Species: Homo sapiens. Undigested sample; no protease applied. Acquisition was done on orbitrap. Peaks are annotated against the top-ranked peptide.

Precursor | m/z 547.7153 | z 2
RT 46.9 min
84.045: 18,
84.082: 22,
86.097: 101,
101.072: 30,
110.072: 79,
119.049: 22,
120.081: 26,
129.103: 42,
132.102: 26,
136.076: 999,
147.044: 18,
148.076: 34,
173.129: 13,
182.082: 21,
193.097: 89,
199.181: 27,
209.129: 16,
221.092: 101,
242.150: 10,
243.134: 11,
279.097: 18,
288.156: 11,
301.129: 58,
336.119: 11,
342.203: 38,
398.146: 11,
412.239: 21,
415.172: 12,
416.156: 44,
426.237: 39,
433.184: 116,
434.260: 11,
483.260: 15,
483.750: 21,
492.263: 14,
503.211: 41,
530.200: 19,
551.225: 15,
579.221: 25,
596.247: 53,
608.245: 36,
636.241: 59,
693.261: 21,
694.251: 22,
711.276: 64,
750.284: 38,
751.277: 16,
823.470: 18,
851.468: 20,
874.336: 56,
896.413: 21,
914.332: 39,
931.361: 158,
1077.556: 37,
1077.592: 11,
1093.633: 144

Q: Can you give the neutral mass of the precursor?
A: The calculation (m/z − 1.00728) × 2 returns 1093.416 Da.

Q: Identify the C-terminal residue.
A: Residue: tyrosine (Y).

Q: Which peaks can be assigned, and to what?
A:
- y1 +Y, 182.082
- y3 +HN, 433.184
- y4 +Y, 596.247
- y5 +D, 711.276
- y6 +Y, 874.336
- y7 +G, 931.361
- b2 +YG, 221.092
- y2-17, 279.097
- y3-18, 415.172
- y3-17, 416.156
- y4-17, 579.221
- y5-18, 693.261
- y5-17, 694.251
- y7-17, 914.332
- a2, 193.097
- YH internal, 301.129
- GYD internal, 336.119
- DYHN internal, 530.200
- immonium H, 110.072
- immonium Y, 136.076

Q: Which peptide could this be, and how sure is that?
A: YGYDYHNY (prob. 99%)

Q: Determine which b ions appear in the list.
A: b2.

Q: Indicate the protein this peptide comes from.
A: Heterogeneous nuclear ribonucleoprotein Q (SYNCRIP, O60506), residues 470 to 477.

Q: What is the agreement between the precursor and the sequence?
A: m/z (calc) = 547.7143; error = +1.8 ppm.